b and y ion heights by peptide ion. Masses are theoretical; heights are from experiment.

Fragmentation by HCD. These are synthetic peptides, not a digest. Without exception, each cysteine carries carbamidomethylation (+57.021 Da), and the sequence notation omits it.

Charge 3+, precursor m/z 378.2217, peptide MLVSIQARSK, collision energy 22
245.1318 150 b2
295.1745 10 y5^2
351.7165 70 y6^2
395.2325 260 y7^2
444.7667 999 y8^2
461.2831 60 y4
501.3087 490 y9^2
589.3416 100 y5
702.4257 40 y6
789.4577 90 y7

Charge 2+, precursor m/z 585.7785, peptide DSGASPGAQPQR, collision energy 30
175.1190 20 y1
203.0663 40 b2
260.0877 120 b3
331.1248 140 b4
377.2037 370 y7^2
400.2303 200 y3
418.1569 140 b5
420.7198 150 y8^2
528.2889 60 y4
599.3260 40 y5
643.2682 10 b8
656.3475 110 y6
753.4002 999 y7
771.3268 20 b9
840.4323 340 y8
911.4694 30 y9
968.4908 50 y10

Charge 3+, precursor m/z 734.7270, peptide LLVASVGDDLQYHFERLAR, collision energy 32
175.1190 128 y1
227.1754 845 b2
326.2438 192 b3
359.2401 13 y3
397.2809 26 b4
515.3412 26 y4
546.2909 26 y8^2
610.3202 51 y9^2
666.8622 423 y10^2
724.3757 384 y11^2
781.8892 90 y12^2
810.3999 768 y13^2
859.9341 371 y14^2
903.4501 794 y15^2
938.9686 999 y16^2
988.5029 884 y17^2
1045.0449 51 y18^2

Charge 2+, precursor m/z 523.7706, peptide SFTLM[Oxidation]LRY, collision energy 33
182.0812 74 y1
235.1077 333 b2
336.1554 130 b3
338.1823 92 y2
356.1965 55 y5^2
406.7204 37 y6^2
433.2336 19 b7^2
451.2664 240 y3
598.3018 537 y4
711.3858 444 y5
812.4335 999 y6
865.4600 19 b7

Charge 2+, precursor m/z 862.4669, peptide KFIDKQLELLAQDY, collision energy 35
182.0812 999 y1
276.1707 180 b2
297.1081 494 y2
389.2547 326 b3
425.1667 326 y3
437.2633 67 b7^2
496.2038 112 y4
501.7846 146 b8^2
504.2816 382 b4
558.3266 326 b9^2
609.2878 56 y5
614.8687 168 b10^2
632.3766 236 b5
650.3872 90 b11^2
714.4165 45 b12^2
722.3719 22 y6
760.4352 157 b6
771.9299 90 b13^2
873.5193 202 b7
1002.5618 258 b8
1115.6459 292 b9
1220.6521 11 y10
1228.7300 236 b10
1299.7671 157 b11

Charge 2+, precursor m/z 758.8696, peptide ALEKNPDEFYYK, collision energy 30
147.1128 110 y1
185.1284 210 b2
310.1761 130 y2
314.1711 60 b3
473.2395 80 y3
556.3090 120 b5
602.2877 160 y9^2
620.3079 220 y4
666.8090 30 y10^2
723.3510 20 y11^2
749.3505 90 y5
864.3774 30 y6
961.4302 999 y7
1044.4996 20 b9
1203.5681 110 y9
1207.5630 20 b10
1332.6107 60 y10

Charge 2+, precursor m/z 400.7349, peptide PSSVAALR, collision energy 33
175.1190 310 y1
185.0921 110 b2
272.1241 50 b3
288.2030 30 y2
359.2401 80 y3
371.1925 10 b4
430.2773 250 y4
529.3456 120 y5
616.3777 539 y6
703.4097 999 y7

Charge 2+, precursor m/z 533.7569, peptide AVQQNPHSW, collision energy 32
171.1128 480 b2
205.0972 150 y1
292.1292 400 y2
299.1714 230 b3
427.2299 60 b4
429.1881 480 y3
448.7041 90 y7^2
526.2408 999 y4
640.2838 240 y5
768.3423 360 y6
896.4009 340 y7